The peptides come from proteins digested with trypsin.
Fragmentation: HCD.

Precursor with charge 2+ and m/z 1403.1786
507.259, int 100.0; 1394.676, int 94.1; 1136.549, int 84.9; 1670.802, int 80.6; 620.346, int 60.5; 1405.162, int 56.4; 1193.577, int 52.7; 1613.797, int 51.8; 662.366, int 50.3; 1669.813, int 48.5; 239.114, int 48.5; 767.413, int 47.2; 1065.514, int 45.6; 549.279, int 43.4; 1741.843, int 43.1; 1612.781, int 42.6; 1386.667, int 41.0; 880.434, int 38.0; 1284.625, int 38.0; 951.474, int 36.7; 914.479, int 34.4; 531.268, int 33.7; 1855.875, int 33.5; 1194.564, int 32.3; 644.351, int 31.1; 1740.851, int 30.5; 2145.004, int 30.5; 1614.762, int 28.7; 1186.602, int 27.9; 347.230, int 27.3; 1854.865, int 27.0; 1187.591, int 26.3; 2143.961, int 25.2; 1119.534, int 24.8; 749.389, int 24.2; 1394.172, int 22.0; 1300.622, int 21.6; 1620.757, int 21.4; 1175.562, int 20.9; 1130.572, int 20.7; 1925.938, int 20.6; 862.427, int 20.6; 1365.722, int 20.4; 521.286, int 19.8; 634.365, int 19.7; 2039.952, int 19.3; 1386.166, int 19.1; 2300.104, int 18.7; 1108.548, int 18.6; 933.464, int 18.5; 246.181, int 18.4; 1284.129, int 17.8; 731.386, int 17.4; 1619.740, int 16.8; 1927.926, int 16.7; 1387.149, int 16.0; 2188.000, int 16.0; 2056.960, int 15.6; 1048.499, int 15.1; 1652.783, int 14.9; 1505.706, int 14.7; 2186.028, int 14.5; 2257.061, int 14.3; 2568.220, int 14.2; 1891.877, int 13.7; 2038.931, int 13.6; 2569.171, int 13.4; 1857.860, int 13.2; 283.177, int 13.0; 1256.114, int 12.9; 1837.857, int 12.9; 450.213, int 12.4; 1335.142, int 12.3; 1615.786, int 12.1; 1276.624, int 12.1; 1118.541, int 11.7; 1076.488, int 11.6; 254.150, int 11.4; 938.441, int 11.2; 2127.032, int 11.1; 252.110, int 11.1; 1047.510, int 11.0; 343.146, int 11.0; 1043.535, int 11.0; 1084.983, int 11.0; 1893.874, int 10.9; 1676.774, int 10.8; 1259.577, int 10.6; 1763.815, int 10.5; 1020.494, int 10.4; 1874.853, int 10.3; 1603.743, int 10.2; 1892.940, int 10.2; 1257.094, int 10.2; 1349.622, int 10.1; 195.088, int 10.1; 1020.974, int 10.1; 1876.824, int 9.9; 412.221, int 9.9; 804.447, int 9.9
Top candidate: HTGPGVLSMANAGPNTNGSQFFLC(cam)TVK, 99%
Elemental formula: C121H189N35O38S2
Monoisotopic mass: 2804.3374 Da
Precursor error: +1.9 ppm
Explained intensity: 72%
Observed mass: 2804.343 Da
Order taken from the database: H1-T2, G3-G5, P14-T16, V26-K27
Peaks accounted for: 507.259 y4 | 1394.676 prec-NH3++ | 1136.549 b12 | 620.346 y5 | 1193.577 b13 | 1613.797 y14 isotope | 662.366 b7 | 1669.813 y15 | 239.114 b2 | 767.413 y6 | 1065.514 b11 | 549.279 b6 | 1741.843 y16 isotope | 1612.781 y14 | 1386.667 b15-H2O | 880.434 b9 | 1284.625 y25++ isotope | 951.474 b10 | 914.479 y7 | 531.268 b6-H2O | 1855.875 y17 isotope | 644.351 b7-H2O | 1740.851 y16 | 1186.602 y10 | 347.230 y3 | 1854.865 y17 | 2143.961 y20 | 1119.534 b12-NH3 | 749.389 b8 | 1394.172 prec-H2O++ | 1300.622 y11 | 1620.757 b17 isotope | 1175.562 b13-H2O | 1925.938 y18 | 862.427 b9-H2O | 521.286 a6 | 634.365 a7 | 2039.952 y19-NH3 | 933.464 b10-H2O | 246.181 y2 | 1284.129 y25++ | 731.386 b8-H2O | 1619.740 b17 | 2056.960 y19 | 1048.499 b11-NH3 | 1652.783 y15-NH3 | 1505.706 b16 | 2186.028 b22 | 2257.061 y21 | 1891.877 b20 | 2038.931 b21 | 1837.857 y17-NH3 | 450.213 b5 | 1118.541 b12-H2O | 254.150 internal PGV | 1047.510 b11-H2O | 1084.983 b22-NH3++ | 1676.774 b18 | 1763.815 b19 | 1874.853 b20-NH3